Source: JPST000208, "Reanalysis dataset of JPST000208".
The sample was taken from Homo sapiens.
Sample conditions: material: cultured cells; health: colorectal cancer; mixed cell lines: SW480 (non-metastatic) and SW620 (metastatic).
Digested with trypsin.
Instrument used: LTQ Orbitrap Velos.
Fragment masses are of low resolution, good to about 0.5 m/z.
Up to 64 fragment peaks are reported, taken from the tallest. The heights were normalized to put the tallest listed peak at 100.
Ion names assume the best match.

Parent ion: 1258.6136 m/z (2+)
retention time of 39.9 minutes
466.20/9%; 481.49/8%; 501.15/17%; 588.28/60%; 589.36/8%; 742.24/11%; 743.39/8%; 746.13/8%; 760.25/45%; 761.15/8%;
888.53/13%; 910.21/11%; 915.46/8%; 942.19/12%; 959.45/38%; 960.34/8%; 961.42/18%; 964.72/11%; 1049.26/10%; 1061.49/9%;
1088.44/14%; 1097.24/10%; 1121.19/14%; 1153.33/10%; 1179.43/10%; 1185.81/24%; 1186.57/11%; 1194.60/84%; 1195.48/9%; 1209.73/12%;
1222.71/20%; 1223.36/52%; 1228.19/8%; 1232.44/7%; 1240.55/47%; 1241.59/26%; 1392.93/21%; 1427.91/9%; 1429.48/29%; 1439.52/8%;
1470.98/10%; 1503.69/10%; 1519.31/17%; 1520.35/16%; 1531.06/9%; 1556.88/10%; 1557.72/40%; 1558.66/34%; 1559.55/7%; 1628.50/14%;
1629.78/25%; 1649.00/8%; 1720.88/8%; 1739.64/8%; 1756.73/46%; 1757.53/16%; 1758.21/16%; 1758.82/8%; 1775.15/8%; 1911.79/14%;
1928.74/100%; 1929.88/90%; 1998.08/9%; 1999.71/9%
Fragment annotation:
501.15 → y4
588.28 → y5
760.25 → y7
888.53 → y8
959.45 → y9
1088.44 → y10
910.21 → y16^2
1179.43 → y20^2
1153.33 → b10
1557.72 → b13
1628.50 → b14
1756.73 → b15
1928.74 → b17
1121.19 → b20^2
742.24 → y7-H2O
1739.64 → b15-NH3
1911.79 → b17-NH3
589.36 → y5 13C
761.15 → y7 13C
960.34 → y9 13C
1558.66 → b13 13C
1757.53 → b15 13C
1929.88 → b17 13C
Peptide: SAYNVYVAERFQEAKGDSPQEK (confidence 99%)
Chemical formula: C110H166N30O38; Backbone bonds with an ion: 10 of 21; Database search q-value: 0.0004; Protein match: Transcription factor A, mitochondrial (TFAM, Q00059); Organism: Homo sapiens; Order taken from the database: S1-A2, Y3-Y6, V7-R10, F11-Q12, G16-D17, P19-Q20, E21-K22